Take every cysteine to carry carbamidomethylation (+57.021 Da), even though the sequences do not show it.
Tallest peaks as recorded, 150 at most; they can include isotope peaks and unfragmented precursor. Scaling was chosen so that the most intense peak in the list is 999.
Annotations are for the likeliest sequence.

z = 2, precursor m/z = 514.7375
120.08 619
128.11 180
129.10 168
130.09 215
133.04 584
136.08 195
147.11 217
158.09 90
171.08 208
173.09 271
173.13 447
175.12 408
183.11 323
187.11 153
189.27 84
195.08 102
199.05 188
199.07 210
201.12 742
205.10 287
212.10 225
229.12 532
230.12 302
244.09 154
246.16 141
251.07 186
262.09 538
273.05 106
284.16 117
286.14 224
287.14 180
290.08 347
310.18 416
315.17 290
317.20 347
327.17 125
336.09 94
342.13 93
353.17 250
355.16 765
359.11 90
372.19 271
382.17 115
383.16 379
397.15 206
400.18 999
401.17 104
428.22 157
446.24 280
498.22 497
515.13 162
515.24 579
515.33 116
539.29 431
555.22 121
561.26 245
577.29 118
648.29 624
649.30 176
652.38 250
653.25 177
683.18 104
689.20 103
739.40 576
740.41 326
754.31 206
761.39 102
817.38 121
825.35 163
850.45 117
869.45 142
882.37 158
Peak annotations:
129.10	y(1)-18
130.09	y(1)-17
133.04	a(1)
136.08	imm. Y
147.11	y(1)
262.09	a(2)
290.08	b(2)
310.18	y(2)
359.11	b(3)-18
539.29	y(4)
739.40	y(6)
740.41	y(6) 13C
850.45	y(7)-18
882.37	b(7)
First choice: CESLTQYK
Assignment confidence: near certain
Mods: only the fixed ones; Molecular formula: C43H69N11O16S; Calculated monoisotopic mass: 1027.4644 Da; Matched intensity: 23%; Bonds covered: 4 of 7; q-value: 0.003; Protein's organism: Aspergillus oryzae; Observed mass: 1027.460 Da; Cleavage: one end was not made by the enzyme; Order taken from the database: C1-E2, S3-L4, T5-Q6

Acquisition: The study's record names Lathyrus oleraceus and Aspergillus oryzae RIB40. Sample conditions: material: aqueous extract of colonized pea; time: 7 days; medium: whole yellow pea (solid-state fermentation). Digest: trypsin. The data come from Orbitrap Exploris 480.